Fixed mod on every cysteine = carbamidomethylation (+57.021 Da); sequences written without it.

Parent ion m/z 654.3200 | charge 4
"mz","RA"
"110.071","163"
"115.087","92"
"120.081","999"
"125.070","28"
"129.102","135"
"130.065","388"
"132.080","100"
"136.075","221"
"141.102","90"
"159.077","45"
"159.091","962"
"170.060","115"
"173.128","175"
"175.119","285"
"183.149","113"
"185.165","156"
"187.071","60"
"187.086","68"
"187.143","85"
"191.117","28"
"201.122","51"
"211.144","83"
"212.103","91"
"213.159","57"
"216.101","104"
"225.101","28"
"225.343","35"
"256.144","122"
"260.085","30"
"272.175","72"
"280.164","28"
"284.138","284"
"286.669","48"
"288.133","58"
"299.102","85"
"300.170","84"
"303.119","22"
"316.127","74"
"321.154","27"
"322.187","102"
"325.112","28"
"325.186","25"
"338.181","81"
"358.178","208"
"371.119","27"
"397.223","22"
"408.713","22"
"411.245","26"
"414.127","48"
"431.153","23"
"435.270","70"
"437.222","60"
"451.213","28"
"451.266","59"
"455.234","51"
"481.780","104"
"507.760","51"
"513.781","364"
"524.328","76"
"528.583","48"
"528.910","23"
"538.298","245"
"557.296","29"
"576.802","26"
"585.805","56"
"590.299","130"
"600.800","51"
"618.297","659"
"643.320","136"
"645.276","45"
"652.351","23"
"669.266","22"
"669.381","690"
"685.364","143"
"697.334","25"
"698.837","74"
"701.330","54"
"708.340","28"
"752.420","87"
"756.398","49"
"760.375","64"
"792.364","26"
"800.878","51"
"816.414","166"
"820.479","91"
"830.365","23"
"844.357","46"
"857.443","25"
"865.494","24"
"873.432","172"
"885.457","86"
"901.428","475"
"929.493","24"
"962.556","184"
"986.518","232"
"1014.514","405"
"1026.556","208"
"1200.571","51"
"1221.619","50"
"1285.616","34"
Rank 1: RNPSYPWLWEDGSPLM[Oxidation]PHLFR - high
Modified residues: oxidation on M16
Precursor error: -3.0 ppm
Intensity explained: 71%
Backbone bonds with an ion: 17 of 20
Protein: Oxidized low-density lipoprotein receptor 1 (OLR1, P78380)
Organism: Homo sapiens
Observed mass: 2613.251 Da
Stretches of unproven order: R1-S4
Assigned peaks: 110.071: immonium H; 120.081: immonium F; 136.075: immonium Y; 159.091: immonium W; 175.119: y1; 183.149: int(PL-CO); 211.144: int(PL); 212.103: int(NP); 256.144: int(PW-CO); 260.085: int(DGS); 272.175: int(WL-CO); 284.138: int(PW); 286.669: y4^2; 288.133: int(WE-CO); 300.170: int(WL); 316.127: int(WE); 322.187: y2; 358.178: b6^2; 397.223: int(PWL); 408.713: y6^2; 431.153: int(WED); 435.270: y3; 437.222: b4-H2O; 451.213: b7^2; 455.234: b4; 481.780: y8-CH4SO^2; 507.760: b8^2; 513.781: y8^2; 557.296: y9^2; 576.802: y10-H2O^2; 585.805: y10^2; 590.299: a5; 600.800: b9^2; 618.297: b5; 643.320: y11^2; 652.351: y5-NH3; 669.381: y5; 697.334: b6-H2O; 698.837: y12-H2O^2; 752.420: y6-CH4SO; 792.364: y13-NH3^2; 800.878: y13^2; 816.414: y6; 873.432: a7; 901.428: b7; 929.493: y7; 962.556: y8-CH4SO; 986.518: a8; 1014.514: b8; 1026.556: y8

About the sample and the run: The sample comes from Homo sapiens. Experimental condition: material: urine; clinical group: healthy; extract: protein fraction (ultrafiltration retentate, digested); fraction: fraction 7-9; method: LC-MS/MS, Q Exactive. For these spectra the fragmentation method was HCD.